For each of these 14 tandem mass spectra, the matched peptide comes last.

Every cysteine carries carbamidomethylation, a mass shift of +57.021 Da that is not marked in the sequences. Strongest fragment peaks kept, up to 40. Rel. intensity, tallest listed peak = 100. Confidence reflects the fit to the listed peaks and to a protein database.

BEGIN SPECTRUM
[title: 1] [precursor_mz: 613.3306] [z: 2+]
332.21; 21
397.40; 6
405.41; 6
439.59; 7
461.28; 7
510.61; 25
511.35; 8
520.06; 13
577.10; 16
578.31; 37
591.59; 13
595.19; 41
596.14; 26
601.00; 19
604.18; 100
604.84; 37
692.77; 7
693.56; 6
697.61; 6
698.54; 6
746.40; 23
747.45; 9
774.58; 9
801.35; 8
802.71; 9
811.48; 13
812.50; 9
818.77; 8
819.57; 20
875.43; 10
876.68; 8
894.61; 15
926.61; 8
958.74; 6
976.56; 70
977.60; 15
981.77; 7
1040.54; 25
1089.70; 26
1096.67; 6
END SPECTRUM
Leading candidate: K[Label:13C(6)15N(2)]ITEEGVEFR[Label:13C(6)15N(4)]
Posterior probability: 0.99
Formula: C41[13C]12H86N8[15N]6O18
Precursor error: -0.2 ppm
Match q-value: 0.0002
Taxon: Staphylococcus aureus
Neutral mass: 1224.647 Da
Annotation: 604.18: precursor-H2O(2+), 976.56: y8, 1089.70: y9, 746.40: y6, 332.21: y2, 977.60: y8+i, 894.61: b8, 875.43: y7, 461.28: y3

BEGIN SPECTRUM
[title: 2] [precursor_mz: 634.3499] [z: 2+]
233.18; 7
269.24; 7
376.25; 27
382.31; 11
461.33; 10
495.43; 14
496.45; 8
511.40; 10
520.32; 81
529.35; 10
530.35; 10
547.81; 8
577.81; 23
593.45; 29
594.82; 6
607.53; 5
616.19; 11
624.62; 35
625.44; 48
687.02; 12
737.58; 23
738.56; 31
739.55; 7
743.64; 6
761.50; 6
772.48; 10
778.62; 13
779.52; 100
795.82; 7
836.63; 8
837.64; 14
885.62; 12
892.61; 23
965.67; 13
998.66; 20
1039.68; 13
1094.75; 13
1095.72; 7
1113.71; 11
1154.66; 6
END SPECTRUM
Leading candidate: IDFIWSHTLK[Label:13C(6)15N(2)]
Posterior probability: 0.99
Formula: C55[13C]6H90N12[15N]2O15
Precursor error: +0.0 ppm
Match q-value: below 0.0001
Taxon: Staphylococcus aureus
Neutral mass: 1266.685 Da
Annotation: 779.52: y6, 520.32: y8(2+), 625.44: precursor-H2O(2+), 593.45: y5, 376.25: b3, 892.61: y7, 577.81: y9(2+), 1039.68: y8, 1113.71: b9, 461.33: a4, 511.40: y8-H2O(2+), 1154.66: y9, 761.50: y6-H2O

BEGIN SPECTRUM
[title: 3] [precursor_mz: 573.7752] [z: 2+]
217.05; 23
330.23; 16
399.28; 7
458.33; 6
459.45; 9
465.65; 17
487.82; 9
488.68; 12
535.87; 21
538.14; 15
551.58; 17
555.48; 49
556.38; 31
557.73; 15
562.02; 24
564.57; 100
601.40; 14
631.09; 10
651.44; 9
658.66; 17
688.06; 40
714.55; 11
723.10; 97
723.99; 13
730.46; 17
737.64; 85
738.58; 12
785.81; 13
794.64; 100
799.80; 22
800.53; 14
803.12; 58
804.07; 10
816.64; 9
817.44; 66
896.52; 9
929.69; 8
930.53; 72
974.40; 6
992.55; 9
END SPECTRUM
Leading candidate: SELSESDMIK[Label:13C(6)15N(2)]
Posterior probability: 0.99
Formula: C40[13C]6H79N9[15N]2O20S
Precursor error: -0.6 ppm
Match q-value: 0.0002
Taxon: Staphylococcus aureus
Neutral mass: 1145.536 Da
Annotation: 564.57: precursor-H2O(2+), 930.53: y8, 817.44: y7, 217.05: b2, 730.46: y6, 330.23: b3, 601.40: y5, 992.55: b9, 974.40: b9-H2O

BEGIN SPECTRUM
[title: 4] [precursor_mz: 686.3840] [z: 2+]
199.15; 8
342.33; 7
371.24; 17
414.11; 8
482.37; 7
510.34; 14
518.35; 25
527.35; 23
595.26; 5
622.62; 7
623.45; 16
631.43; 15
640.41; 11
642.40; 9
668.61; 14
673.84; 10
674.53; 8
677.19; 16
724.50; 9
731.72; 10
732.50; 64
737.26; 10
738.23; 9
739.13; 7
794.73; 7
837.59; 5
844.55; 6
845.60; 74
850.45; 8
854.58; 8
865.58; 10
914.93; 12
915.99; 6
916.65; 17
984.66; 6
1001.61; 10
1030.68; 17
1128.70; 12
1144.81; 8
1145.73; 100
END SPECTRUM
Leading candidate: IIDNAITLFSEK[Label:13C(6)15N(2)]
Posterior probability: 0.99
Formula: C56[13C]6H102N12[15N]2O20
Precursor error: -0.2 ppm
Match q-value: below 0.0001
Taxon: Staphylococcus aureus
Neutral mass: 1370.753 Da
Annotation: 1145.73: y10, 845.60: y7, 732.50: y6, 518.35: y4, 527.35: b5, 1030.68: y9, 371.24: y3, 916.65: y8, 623.45: b6-NH3, 631.43: y5, 510.34: b5-NH3, 1128.70: y10-NH3, 640.41: b6, 1001.61: b9, 724.50: b7-NH3, 199.15: a2, 854.58: b8, 342.33: b3, 984.66: b9-NH3, 837.59: b8-NH3

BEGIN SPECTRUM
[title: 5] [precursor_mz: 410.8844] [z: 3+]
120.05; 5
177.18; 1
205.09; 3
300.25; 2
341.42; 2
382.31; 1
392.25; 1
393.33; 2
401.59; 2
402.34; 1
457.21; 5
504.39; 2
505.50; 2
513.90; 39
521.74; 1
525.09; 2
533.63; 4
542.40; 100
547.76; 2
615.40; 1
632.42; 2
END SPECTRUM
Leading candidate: FGIR[Label:13C(6)15N(4)]DQYWK[Label:13C(6)15N(2)]
Posterior probability: 0.99
Formula: C46[13C]12H81N9[15N]6O14
Precursor error: +0.1 ppm
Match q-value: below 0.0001
Taxon: Staphylococcus aureus
Neutral mass: 1229.631 Da
Annotation: 542.40: y8(2+), 513.90: y7(2+), 457.21: y6(2+), 205.09: b2, 504.39: y3, 632.42: y4

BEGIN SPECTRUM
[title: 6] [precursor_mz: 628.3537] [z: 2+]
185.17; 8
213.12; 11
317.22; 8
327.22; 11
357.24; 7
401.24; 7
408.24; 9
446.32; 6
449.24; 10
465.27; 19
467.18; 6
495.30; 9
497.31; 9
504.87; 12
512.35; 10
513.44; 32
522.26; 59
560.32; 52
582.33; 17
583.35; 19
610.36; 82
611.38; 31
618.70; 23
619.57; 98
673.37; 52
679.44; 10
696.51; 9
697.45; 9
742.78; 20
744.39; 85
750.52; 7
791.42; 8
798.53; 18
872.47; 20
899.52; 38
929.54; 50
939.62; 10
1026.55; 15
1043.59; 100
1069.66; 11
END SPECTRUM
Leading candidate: LVNGQAINEGLK
Posterior probability: 0.99
Formula: C54H94N16O18
Precursor error: -0.3 ppm
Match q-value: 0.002
Taxon: Staphylococcus aureus
Neutral mass: 1254.693 Da
Annotation: 1043.59: y10, 619.57: precursor-H2O(2+), 744.39: y7, 522.26: y10(2+), 560.32: y5, 673.37: y6, 929.54: y9, 513.44: y10-H2O(2+), 872.47: y8, 465.27: y9(2+), 583.35: b6, 1026.55: y10-NH3, 327.22: b3, 213.12: b2, 512.35: b5, 939.62: b9, 679.44: b7-NH3, 696.51: b7, 495.30: b5-NH3, 317.22: y3, 185.17: a2, 446.32: y4

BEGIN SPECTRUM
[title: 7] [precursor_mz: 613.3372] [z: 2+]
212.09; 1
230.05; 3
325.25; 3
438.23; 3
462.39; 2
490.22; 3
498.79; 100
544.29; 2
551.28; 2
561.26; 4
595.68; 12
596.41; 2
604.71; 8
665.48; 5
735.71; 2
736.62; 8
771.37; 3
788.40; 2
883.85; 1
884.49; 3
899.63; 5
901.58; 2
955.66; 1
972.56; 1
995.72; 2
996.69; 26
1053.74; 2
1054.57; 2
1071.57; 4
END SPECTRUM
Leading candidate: DNPYANLIAVK[Label:13C(6)15N(2)]
Posterior probability: 0.99
Formula: C49[13C]6H88N12[15N]2O17
Precursor error: +0.4 ppm
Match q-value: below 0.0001
Taxon: Staphylococcus aureus
Neutral mass: 1224.660 Da
Annotation: 498.79: y9(2+), 996.69: y9, 736.62: y7, 665.48: y6, 899.63: y8, 1071.57: b10, 561.26: b5, 325.25: y3, 230.05: b2, 438.23: y4, 884.49: b8-NH3, 490.22: b4, 771.37: b7-NH3, 901.58: b8, 1054.57: b10-NH3, 544.29: b5-NH3, 788.40: b7, 212.09: b2-H2O, 972.56: b9

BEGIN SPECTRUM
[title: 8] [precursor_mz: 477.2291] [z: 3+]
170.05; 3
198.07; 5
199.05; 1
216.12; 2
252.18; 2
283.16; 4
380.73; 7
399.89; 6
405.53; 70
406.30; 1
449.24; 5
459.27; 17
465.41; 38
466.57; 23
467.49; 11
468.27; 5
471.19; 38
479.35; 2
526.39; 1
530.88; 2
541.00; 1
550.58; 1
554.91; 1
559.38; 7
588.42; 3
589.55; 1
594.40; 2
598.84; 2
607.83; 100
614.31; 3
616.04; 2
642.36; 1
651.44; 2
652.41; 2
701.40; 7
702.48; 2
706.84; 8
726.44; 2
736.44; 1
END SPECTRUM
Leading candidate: QSPGQGDR[Label:13C(6)15N(4)]DFFR[Label:13C(6)15N(4)]
Posterior probability: 0.99
Formula: C48[13C]12H88N12[15N]8O20
Precursor error: +0.4 ppm
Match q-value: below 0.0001
Taxon: Staphylococcus aureus
Neutral mass: 1428.665 Da
Annotation: 607.83: y10(2+), 405.53: y10(3+), 471.19: precursor-H2O(3+), 380.73: y5(2+), 559.38: y9(2+), 198.07: b2-H2O, 614.31: b11-H2O(2+), 479.35: y3

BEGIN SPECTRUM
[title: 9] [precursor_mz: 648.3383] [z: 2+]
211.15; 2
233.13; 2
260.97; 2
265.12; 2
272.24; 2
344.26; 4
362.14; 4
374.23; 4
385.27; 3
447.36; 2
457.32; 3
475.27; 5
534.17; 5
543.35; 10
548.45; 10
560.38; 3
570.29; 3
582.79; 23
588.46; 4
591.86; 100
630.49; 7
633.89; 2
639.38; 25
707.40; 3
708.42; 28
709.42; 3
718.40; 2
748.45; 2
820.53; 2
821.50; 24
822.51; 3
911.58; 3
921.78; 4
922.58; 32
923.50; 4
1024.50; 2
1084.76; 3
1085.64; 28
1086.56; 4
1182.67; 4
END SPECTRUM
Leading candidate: LPYTLCYISR[Label:13C(6)15N(4)]
Posterior probability: 0.99
Formula: C53[13C]6H92N10[15N]4O16S
Precursor error: +0.1 ppm
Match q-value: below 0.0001
Neutral mass: 1294.662 Da
Annotation: 591.86: y9(2+), 922.58: y7, 1085.64: y8, 708.42: y5, 639.38: precursor-H2O(2+), 821.50: y6, 582.79: y9-H2O(2+), 543.35: y8(2+), 548.45: y4, 475.27: b4, 1086.56: y8+i, 1182.67: y9, 923.50: y7+i, 588.46: b5, 374.23: b3, 911.58: b7, 570.29: b5-H2O, 709.42: y5+i, 560.38: a5, 385.27: y3, 822.51: y6+i, 457.32: b4-H2O, 211.15: b2, 1024.50: b8, 272.24: y2, 748.45: b6, 447.36: a4

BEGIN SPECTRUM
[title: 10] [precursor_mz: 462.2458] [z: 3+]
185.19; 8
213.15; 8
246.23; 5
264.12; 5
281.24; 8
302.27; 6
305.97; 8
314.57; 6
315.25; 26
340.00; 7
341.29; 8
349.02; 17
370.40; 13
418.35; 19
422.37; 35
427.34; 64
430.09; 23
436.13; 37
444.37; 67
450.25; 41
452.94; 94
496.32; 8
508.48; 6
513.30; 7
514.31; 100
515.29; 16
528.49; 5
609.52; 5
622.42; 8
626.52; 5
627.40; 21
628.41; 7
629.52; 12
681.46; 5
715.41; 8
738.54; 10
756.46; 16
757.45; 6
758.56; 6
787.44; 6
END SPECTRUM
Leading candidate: NR[Label:13C(6)15N(4)]K[Label:13C(6)15N(2)]PDELSGGQR[Label:13C(6)15N(4)]
Posterior probability: 0.98
Formula: C36[13C]18H93N11[15N]10O20
Precursor error: -4.1 ppm
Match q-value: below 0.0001
Taxon: Staphylococcus aureus
Neutral mass: 1383.716 Da
Annotation: 514.31: y5, 427.34: y4, 436.13: y8(2+) or b7(2+), 315.25: b5(2+), 627.40: y6, 756.46: y7, 515.29: y5+i, 370.40: y3 or y7-NH3(2+), 629.52: b5, 185.19: y1, 281.24: b2, 628.41: y6+i, 757.45: y7+i, 508.48: b9(2+), 264.12: b2-NH3

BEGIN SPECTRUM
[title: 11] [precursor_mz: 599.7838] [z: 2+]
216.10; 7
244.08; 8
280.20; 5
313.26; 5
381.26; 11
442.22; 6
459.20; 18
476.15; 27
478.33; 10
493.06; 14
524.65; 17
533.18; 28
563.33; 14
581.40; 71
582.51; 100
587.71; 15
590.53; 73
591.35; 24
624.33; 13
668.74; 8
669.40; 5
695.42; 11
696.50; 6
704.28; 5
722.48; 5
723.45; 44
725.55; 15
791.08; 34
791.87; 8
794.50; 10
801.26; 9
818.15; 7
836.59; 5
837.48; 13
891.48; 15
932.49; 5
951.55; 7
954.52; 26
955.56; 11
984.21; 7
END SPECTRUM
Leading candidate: K[Label:13C(6)15N(2)]IMNEVNNND
Posterior probability: 0.99
Formula: C41[13C]6H79N13[15N]2O19S
Precursor error: -0.7 ppm
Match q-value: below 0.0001
Taxon: Staphylococcus aureus
Neutral mass: 1197.553 Da
Annotation: 590.53: precursor-H2O(2+), 723.45: b6, 476.15: y4, 459.20: y4-NH3, 624.33: b5, 837.48: b7, 695.42: a6, 381.26: b3, 478.33: b4-NH3, 801.26: y7-NH3, 951.55: b8, 932.49: y8-NH3, 704.28: y6

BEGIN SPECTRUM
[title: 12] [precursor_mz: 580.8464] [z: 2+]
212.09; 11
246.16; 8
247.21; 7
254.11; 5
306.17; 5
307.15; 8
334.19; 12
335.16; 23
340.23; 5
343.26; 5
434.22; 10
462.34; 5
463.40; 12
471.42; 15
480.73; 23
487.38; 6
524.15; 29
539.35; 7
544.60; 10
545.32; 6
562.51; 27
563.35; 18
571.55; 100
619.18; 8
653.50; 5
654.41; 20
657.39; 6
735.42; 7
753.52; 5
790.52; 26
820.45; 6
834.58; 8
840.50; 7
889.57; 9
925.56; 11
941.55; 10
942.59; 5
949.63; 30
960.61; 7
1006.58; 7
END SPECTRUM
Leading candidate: LSAVK[Label:13C(6)15N(2)]DIVDGK[Label:13C(6)15N(2)]
Posterior probability: 0.99
Formula: C38[13C]12H89N9[15N]4O17
Precursor error: -0.1 ppm
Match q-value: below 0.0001
Taxon: Staphylococcus aureus
Neutral mass: 1159.678 Da
Annotation: 571.55: precursor-H2O(2+), 949.63: b9, 790.52: y7, 480.73: y9(2+), 654.41: y6, 212.09: y2, 889.57: y8, 834.58: b8, 1006.58: b10, 539.35: y5, 735.42: b7, 960.61: y9, 343.26: a4, 254.11: b3-H2O

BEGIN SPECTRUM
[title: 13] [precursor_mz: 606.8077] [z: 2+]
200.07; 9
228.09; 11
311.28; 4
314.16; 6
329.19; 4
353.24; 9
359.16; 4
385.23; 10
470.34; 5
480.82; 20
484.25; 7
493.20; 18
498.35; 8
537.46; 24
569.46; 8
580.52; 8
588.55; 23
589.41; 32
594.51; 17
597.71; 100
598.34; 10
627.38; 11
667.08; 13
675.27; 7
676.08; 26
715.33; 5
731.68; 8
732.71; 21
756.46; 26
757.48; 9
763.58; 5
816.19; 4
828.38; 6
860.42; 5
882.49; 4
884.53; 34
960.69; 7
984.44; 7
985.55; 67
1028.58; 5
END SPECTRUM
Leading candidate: NLTQEELAER[Label:13C(6)15N(4)]
Posterior probability: 0.99
Formula: C43[13C]6H83N11[15N]4O20
Precursor error: -1.1 ppm
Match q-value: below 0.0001
Taxon: Staphylococcus aureus
Neutral mass: 1211.601 Da
Annotation: 597.71: precursor-H2O(2+), 985.55: y8, 884.53: y7, 756.46: y6, 493.20: y8(2+), 228.09: b2, 627.38: y5, 385.23: y3, 200.07: a2, 757.48: y6+i, 498.35: y4, 484.25: y8-H2O(2+), 828.38: b7, 314.16: y2, 715.33: b6, 1028.58: b9, 882.49: b8-NH3, 311.28: b3-H2O, 329.19: b3

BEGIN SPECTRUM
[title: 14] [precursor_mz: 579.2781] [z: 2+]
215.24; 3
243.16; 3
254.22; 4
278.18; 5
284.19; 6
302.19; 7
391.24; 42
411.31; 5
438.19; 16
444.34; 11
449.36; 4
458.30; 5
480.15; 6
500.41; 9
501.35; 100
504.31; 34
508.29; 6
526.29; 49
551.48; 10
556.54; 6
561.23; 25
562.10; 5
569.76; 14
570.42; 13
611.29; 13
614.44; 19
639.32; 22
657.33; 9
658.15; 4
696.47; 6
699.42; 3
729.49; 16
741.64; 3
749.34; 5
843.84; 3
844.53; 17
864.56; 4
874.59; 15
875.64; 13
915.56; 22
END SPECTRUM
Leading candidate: ELADDIGCVR[Label:13C(6)15N(4)]
Posterior probability: 0.99
Formula: C40[13C]6H78N10[15N]4O18S
Precursor error: -0.5 ppm
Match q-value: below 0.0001
Taxon: Staphylococcus aureus
Neutral mass: 1156.542 Da
Annotation: 501.35: y4, 526.29: b5-H2O, 915.56: y8, 639.32: b6-H2O, 614.44: y5, 844.53: y7, 729.49: y6, 874.59: b8, 570.42: precursor-H2O(2+), 444.34: y3, 657.33: b6, 696.47: b7-H2O, 284.19: y2, 458.30: y8(2+), 411.31: b4-H2O, 658.15: b6+i, 449.36: y8-H2O(2+), 215.24: a2, 243.16: b2

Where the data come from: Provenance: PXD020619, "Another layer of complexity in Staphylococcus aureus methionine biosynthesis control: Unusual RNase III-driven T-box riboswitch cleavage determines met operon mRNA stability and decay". Species: Staphylococcus aureus subsp. aureus str. Newman. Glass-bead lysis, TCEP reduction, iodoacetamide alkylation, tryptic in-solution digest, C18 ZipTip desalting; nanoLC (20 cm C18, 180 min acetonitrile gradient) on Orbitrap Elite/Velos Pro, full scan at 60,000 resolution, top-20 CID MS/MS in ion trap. The protease used was trypsin. Low-resolution MS/MS; allow 0.5 m/z on fragment masses.